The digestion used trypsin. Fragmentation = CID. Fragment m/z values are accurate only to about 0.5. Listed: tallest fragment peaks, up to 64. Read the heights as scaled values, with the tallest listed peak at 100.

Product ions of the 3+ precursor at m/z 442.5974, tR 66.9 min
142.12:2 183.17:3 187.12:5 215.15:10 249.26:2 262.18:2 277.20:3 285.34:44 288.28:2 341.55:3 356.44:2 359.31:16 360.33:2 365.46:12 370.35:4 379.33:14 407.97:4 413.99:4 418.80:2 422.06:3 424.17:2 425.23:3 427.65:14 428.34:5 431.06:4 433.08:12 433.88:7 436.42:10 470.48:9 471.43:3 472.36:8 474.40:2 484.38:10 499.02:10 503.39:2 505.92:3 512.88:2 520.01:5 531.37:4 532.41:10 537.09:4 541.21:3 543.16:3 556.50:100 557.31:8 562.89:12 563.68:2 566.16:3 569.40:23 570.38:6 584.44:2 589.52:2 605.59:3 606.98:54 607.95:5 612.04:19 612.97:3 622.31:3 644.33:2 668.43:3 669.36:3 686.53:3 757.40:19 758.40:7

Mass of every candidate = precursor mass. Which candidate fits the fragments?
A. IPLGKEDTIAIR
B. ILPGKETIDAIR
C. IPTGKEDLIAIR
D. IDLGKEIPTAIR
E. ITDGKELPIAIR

E, that is, ITDGKELPIAIR. Totals of matched b and y ions: 7 for A, 7 for B, 8 for C, 7 for D and 17 for E.

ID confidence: 0.99
Labelled peaks:
  556.50 y10++
  606.98 y11++
  285.34 y5++
  569.40 y5
  757.40 b7
  359.31 y3
  379.33 b7++
  427.65 b8++
  215.15 b2
  499.02 y9++
  484.38 b9++
  470.48 y8++
  472.36 y4
  758.40 b7 M+1
  570.38 y5 M+1
  187.12 a2
  644.33 b6
  360.33 y3 M+1
  288.28 y2